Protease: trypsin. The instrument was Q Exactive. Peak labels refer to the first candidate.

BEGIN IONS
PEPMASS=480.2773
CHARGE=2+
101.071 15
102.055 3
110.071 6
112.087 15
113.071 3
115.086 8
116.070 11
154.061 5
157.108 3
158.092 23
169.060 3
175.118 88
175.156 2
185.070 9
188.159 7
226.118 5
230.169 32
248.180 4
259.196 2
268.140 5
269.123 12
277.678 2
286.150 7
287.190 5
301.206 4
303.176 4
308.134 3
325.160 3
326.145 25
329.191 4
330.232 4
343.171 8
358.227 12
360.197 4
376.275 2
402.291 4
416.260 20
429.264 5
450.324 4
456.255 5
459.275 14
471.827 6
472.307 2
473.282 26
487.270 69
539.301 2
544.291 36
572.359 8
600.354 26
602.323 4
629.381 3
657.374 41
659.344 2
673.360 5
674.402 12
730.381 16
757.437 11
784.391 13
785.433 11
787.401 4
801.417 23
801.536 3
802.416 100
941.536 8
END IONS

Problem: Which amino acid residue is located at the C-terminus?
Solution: Arginine, symbol R.

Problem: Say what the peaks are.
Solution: 175.12 = y1; 487.27 = b3; 657.37 = b5; 230.17 = tag ion; 600.35 = b4; 473.28 = y4; 158.09 = y1-NH3; 112.09 = imm R-NH3; 101.07 = imm Q; 459.28 = a3; 358.23 = b2; 757.44 = a6; 785.43 = b6; 572.36 = a4; 343.17 = y3-NH3; 286.15 = y2-NH3; 287.19 = b1; 456.26 = y4-NH3; 673.36 = y6; 360.20 = y3; 303.18 = y2; 330.23 = a2; 602.32 = y5; 157.11 = y1-H2O; 629.38 = a5; 102.06 = imm E; 259.20 = a1

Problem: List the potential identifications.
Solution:
  [TMT6plex]-GAEIGQR | high, 99%

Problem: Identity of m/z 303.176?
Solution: m/z 303.176: y2, the last 2 residues (QR), charge 1+.